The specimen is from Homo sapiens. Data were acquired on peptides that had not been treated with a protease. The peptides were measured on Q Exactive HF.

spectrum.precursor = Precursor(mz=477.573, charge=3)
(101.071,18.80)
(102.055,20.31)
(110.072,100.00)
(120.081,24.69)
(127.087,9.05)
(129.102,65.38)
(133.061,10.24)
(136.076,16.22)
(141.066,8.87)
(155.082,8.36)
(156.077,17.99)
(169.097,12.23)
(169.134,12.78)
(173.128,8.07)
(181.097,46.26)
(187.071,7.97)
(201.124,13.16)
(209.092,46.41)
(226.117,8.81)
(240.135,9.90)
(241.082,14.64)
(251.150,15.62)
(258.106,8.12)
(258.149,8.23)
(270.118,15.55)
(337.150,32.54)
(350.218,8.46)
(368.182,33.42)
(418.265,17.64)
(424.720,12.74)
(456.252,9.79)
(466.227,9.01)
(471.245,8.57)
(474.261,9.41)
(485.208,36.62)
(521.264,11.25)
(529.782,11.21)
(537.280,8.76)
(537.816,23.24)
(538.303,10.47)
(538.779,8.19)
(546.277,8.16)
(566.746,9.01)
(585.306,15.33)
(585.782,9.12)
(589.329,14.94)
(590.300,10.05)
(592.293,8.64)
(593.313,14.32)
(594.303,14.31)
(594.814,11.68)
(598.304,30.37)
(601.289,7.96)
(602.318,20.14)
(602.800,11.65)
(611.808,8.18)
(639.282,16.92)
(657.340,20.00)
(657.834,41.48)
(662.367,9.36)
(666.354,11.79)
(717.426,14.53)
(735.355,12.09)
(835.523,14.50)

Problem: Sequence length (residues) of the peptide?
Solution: 13 residues long.

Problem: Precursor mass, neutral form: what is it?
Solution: The value is 1429.697 Da, the product of (m/z − 1.00728) and 3.

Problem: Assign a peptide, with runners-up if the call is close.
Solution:
1. EPQEVLHIGSAHN, probability 0.99

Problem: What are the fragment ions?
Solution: 133.06 is y1, 270.12 is y2, 485.21 is y5, 598.30 is y6, 735.36 is y7, 368.18 is y7 2+, 424.72 is y8 2+, 474.26 is y9 2+, 538.78 is y10 2+, 602.80 is y11 2+, 529.78 is y10-H2O 2+, 594.30 is y11-NH3 2+, 209.09 is b2-H2O, 337.15 is b3-H2O, 102.06 is a1, 350.22 is int. VLH, 101.07 is immonium Q, 110.07 is immonium H